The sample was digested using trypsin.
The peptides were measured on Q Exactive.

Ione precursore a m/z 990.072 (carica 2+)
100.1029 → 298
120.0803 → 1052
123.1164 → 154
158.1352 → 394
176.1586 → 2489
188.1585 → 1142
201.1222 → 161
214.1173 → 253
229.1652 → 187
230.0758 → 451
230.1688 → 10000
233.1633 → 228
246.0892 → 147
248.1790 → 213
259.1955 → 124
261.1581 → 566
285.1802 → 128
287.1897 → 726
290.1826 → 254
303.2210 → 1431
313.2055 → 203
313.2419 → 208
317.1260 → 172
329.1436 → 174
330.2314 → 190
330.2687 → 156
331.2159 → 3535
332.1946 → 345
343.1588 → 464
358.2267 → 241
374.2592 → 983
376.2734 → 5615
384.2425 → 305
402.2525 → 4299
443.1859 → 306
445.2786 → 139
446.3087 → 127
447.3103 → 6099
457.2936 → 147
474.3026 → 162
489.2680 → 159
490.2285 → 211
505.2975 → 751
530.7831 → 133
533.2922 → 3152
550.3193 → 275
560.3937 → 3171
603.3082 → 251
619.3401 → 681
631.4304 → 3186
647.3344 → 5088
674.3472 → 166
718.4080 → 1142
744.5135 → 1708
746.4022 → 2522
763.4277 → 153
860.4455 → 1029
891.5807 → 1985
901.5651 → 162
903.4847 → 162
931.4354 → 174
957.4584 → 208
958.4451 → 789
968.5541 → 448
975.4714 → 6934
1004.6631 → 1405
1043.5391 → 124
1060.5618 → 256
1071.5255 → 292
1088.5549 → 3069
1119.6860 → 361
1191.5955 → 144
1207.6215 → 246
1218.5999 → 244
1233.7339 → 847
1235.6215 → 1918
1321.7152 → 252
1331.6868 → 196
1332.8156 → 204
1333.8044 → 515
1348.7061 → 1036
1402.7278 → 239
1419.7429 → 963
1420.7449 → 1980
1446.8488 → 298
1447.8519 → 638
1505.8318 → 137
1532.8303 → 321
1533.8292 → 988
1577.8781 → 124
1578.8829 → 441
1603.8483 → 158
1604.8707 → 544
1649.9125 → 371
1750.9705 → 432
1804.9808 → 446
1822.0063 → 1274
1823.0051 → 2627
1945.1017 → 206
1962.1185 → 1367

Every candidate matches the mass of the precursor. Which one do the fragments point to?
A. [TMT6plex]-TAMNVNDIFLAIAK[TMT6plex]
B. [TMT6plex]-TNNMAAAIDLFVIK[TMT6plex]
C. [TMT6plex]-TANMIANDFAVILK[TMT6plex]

Answer: A
Matched fragment ions of the b and y series: 24 for A, 3 for B and 8 for C.

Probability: 0.99
Assignments:
* 120.0803 = imm(F)
* 214.1173 = NV internal
* 230.0758 = ND internal
* 230.1688 = intact tag
* 233.1633 = IF-CO internal
* 246.0892 = MN internal
* 261.1581 = IF internal
* 303.2210 = a1
* 317.1260 = AMN internal
* 329.1436 = VND internal
* 331.2159 = b1
* 332.1946 = FLA internal
* 343.1588 = NDI internal
* 374.2592 = a2
* 376.2734 = y1
* 384.2425 = b2-H2O
* 402.2525 = b2
* 443.1859 = NVND internal
* 445.2786 = IFLA internal
* 447.3103 = y2
* 489.2680 = DIFL internal
* 490.2285 = NDIF internal
* 505.2975 = a3
* 533.2922 = b3
* 560.3937 = y3
* 619.3401 = a4
* 631.4304 = y4
* 647.3344 = b4
* 718.4080 = a5
* 744.5135 = y5
* 746.4022 = b5
* 860.4455 = b6
* 891.5807 = y6
* 957.4584 = b7-H2O
* 958.4451 = b7-NH3
* 975.4714 = b7
* 1004.6631 = y7
* 1060.5618 = a8
* 1071.5255 = b8-NH3
* 1088.5549 = b8
* 1119.6860 = y8
* 1207.6215 = a9
* 1218.5999 = b9-NH3
* 1233.7339 = y9
* 1235.6215 = b9
* 1331.6868 = b10-NH3
* 1348.7061 = b10
* 1402.7278 = b11-NH3
* 1419.7429 = b11
* 1446.8488 = y11
* 1532.8303 = b12
* 1577.8781 = y12
* 1603.8483 = b13